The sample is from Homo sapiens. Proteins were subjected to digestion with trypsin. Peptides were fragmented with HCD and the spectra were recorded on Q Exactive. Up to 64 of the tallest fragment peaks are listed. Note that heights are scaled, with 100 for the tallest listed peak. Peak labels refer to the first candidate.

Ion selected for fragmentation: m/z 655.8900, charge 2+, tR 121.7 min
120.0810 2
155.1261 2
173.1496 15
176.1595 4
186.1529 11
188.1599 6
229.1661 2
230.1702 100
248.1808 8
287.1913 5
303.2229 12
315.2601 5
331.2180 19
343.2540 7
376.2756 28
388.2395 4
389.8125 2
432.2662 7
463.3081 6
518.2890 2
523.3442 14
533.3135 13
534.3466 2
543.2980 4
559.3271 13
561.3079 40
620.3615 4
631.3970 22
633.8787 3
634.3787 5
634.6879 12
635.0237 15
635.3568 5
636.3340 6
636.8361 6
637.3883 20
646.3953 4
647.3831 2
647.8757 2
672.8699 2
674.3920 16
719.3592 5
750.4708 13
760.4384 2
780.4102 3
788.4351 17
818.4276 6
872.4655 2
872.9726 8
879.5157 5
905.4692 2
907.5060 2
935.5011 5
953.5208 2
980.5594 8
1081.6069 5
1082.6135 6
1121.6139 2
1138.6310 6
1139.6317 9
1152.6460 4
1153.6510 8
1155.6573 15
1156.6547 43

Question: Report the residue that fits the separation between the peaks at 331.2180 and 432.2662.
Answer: Spacing 101.0482 -> threonine (T), residue mass 101.0477.

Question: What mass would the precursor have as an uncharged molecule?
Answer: Applying (m/z − 1.00728) × 2 yields 1309.765 Da.

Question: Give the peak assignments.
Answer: 376.2756 [y1 +K[TMT6plex]] | 523.3442 [y2 +F] | 637.3883 [y3 +N] | 750.4708 [y4 +I] | 879.5157 [y5 +E] | 980.5594 [y6 +T] | 331.2180 [b1 +[TMT6plex]-T] | 432.2662 [b2 +T] | 561.3079 [b3 +E] | 674.3920 [b4 +I] | 788.4351 [b5 +N] | 935.5011 [b6 +F] | 620.3615 [y3-NH3] | 543.2980 [b3-H2O] | 303.2229 [a1] | 533.3135 [a3] | 646.3953 [a4] | 760.4384 [a5] | 907.5060 [a6] | 120.0810 [immonium F] | 230.1702 [whole tag]

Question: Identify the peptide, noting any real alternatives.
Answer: [TMT6plex]-TTEINFK[TMT6plex]
ID confidence: confident

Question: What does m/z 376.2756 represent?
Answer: m/z 376.2756 is assigned as y1, that is, the last residue (K), charge 1+.

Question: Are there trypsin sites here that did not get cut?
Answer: There are none.

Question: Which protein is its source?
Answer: Cellular retinoic acid-binding protein 2 (CRABP2, P29373), residues 61 to 67 (shared; other genes: 1).